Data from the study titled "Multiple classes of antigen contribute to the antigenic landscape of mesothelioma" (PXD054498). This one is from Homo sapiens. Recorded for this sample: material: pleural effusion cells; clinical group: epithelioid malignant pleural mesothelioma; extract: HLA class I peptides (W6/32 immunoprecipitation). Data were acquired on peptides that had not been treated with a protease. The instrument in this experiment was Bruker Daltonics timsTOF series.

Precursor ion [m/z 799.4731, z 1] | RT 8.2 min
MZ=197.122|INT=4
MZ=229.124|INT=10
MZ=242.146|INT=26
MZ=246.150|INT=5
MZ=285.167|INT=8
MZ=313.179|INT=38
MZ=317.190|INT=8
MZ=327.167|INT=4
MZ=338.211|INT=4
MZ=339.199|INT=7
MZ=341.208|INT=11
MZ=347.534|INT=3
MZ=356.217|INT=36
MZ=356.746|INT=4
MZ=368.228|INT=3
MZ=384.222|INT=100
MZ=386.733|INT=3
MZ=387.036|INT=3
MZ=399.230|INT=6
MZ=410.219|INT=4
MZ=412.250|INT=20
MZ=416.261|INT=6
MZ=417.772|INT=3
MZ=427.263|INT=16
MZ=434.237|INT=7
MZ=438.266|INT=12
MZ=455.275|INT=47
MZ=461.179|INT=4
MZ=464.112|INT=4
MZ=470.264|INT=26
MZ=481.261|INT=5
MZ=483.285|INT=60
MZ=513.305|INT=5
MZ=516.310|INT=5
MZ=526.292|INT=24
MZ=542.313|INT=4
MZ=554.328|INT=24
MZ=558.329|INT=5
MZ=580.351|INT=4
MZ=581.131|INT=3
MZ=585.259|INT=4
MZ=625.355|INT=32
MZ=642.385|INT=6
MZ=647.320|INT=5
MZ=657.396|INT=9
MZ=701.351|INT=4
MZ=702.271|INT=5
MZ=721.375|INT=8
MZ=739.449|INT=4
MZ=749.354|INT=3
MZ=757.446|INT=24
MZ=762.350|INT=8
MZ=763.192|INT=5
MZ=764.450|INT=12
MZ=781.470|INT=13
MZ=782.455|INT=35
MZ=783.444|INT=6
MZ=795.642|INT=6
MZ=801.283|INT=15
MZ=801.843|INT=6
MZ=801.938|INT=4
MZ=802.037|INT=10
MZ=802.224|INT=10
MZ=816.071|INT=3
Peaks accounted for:
* 246.150 = y2+ +AR
* 317.190 = y3+ +A
* 416.261 = y4+ +V
* 558.329 = y6+ +AA
* 657.396 = y7+ +V
* 242.146 = b3+ +AAV
* 313.179 = b4+ +A
* 384.222 = b5+ +A
* 483.285 = b6+ +V
* 554.328 = b7+ +A
* 625.355 = b8+ +A
* 399.230 = y4-NH3+
* 470.264 = y5-NH3+
* 781.470 = prec-H2O+
* 782.455 = prec-NH3+
* 341.208 = int VAAV
Proposed peptides:
* AAVAAVAAR: very high, 99%
Calculated mass: 798.4712 Da; Explained intensity: 50%; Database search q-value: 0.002; Species: Homo sapiens; Measured neutral mass: 798.466 Da; Order taken from the database: none